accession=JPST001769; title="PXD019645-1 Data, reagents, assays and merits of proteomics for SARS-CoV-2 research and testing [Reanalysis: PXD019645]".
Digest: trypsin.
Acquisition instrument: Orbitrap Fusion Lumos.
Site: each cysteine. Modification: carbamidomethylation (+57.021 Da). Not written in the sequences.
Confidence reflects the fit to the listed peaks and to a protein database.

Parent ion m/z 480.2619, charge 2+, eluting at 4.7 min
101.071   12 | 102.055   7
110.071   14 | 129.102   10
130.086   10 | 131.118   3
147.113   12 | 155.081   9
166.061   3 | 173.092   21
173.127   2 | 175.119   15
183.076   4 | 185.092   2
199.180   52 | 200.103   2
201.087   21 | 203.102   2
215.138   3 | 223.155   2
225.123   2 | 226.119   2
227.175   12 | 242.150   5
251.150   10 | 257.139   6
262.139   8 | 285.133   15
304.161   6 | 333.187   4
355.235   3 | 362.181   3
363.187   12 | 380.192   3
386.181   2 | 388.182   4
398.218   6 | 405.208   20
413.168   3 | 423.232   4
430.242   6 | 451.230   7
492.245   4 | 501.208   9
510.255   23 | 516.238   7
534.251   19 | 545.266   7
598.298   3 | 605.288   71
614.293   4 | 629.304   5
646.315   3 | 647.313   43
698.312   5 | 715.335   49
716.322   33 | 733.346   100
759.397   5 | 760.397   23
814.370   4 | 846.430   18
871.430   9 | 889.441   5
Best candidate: LLQAETER
Posterior probability: 99%
Close rivals: none
Elemental formula: C40H70N12O15; Error: +0.9 ppm; Explained intensity: 60%; Neutral mass: 958.509 Da
Assigned peaks:
101.07: Imm-Q
102.06: Imm-E
173.09: int(AE-CO)
175.12: y1
183.08: int(AE-H2O)
199.18: a2
200.10: int(QA)
201.09: int(AE)
227.18: b2
242.15: int(LQ)
304.16: y2
355.24: b3
388.18: y3-NH3
405.21: y3
516.24: y4-H2O
534.25: y4
605.29: y5
715.34: y6-H2O
716.32: y6-NH3
733.35: y6
846.43: y7